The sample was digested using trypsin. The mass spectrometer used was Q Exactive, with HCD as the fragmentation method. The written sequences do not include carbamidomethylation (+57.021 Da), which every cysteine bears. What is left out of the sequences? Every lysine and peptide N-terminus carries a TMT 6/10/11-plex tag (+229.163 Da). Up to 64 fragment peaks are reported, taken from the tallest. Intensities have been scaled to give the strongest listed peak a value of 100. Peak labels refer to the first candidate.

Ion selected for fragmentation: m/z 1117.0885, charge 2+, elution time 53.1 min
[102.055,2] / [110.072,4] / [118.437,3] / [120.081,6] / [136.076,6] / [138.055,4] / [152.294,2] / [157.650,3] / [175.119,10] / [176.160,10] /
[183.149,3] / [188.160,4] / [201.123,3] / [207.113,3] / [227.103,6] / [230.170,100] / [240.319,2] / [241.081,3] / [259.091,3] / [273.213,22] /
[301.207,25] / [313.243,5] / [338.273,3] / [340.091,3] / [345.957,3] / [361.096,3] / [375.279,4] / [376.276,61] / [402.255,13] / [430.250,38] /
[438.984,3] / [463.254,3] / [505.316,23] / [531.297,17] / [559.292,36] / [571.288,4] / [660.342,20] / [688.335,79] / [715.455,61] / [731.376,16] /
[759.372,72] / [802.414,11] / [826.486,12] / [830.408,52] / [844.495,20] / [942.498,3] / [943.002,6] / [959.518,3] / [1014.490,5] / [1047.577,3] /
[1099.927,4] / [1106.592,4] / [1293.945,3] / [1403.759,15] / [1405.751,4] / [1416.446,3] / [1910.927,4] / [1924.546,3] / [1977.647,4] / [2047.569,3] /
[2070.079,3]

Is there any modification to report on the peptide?
Negative.

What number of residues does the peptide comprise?
A total of 16 residues.

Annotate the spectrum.
376.276 y1 +K
505.316 y2 +E
715.455 y4 +PL
844.495 y5 +E
959.518 y6 +D
1106.592 y7 +F
1403.759 y10 +PSI
301.207 b1 +A
430.250 b2 +E
559.292 b3 +E
688.335 b4 +E
759.372 b5 +A
830.408 b6 +A
1014.490 b8 +PS
826.486 y5-H2O
942.498 y6-NH3
273.213 a1
402.255 a2
531.297 a3
660.342 a4
731.376 a5
802.414 a6
201.123 internal SI
227.103 internal EP
241.081 internal EE-H2O
259.091 internal EE
102.055 immonium E
120.081 immonium F
230.170 intact tag

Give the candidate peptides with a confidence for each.
AEEEAAPSIFDEPLEK
Chance of being right: 99%

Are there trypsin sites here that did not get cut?
Zero.

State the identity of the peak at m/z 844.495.
The peak at m/z 844.495 is y5: the last 5 residues (EPLEK), charge 1+.

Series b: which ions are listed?
b1, b2, b3, b4, b5, b6 and b8.